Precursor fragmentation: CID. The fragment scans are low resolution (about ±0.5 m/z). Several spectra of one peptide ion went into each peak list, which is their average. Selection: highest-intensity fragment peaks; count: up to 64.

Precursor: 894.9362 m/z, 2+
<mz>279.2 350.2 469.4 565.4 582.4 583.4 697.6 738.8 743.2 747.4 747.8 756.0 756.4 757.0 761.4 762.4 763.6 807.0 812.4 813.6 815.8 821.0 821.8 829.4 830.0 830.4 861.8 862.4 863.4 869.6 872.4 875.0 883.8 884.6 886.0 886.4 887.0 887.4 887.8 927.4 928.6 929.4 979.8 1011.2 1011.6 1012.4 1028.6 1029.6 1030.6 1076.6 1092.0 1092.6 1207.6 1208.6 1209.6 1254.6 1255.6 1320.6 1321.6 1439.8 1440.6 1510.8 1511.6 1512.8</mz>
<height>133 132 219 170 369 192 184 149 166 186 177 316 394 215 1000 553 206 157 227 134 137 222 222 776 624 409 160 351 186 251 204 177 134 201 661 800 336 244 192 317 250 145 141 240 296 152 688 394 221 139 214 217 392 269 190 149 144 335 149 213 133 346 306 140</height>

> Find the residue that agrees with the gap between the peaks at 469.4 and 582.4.
Observed 113.0, residue mass 113.1, matched to leucine or isoleucine (L/I).

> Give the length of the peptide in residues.
Residue count: 16.

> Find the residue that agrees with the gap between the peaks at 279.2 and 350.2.
Gap of 71.0 observed, consistent with residue mass 71.0 for alanine (A).

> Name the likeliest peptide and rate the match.
QINIIDDDTPEGQAFL, 0.99

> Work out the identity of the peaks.
y2 (279.2) | y3 (350.2) | b4 (469.4) | b5-NH3 (565.4) | b5 (582.4) | b6 (697.6) | y7 (761.4) | y7 iso1 (762.4) | b7 (812.4) | b7 iso1 (813.6) | y8 (862.4) | y8 iso1 (863.4) | precursor-H2O^2 (886.0) | b8 (927.4) | b9-NH3 (1011.6) | b9-NH3 iso1 (1012.4) | b9 (1028.6) | b9 iso1 (1029.6) | y10 (1092.6) | y11 (1207.6) | y11 iso1 (1208.6) | b11 (1254.6) | b11 iso1 (1255.6) | y12 (1320.6) | y12 iso1 (1321.6) | b13 (1439.8) | b14 (1510.8)

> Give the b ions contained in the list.
b4, b5, b6, b7, b8, b9, b11, b13 and b14.

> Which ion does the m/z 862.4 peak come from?
Ion y8 is the peak at m/z 862.4: the last 8 residues (TPEGQAFL), charge 1+.

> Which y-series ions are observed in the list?
y2, y3, y7, y8, y10, y11 and y12.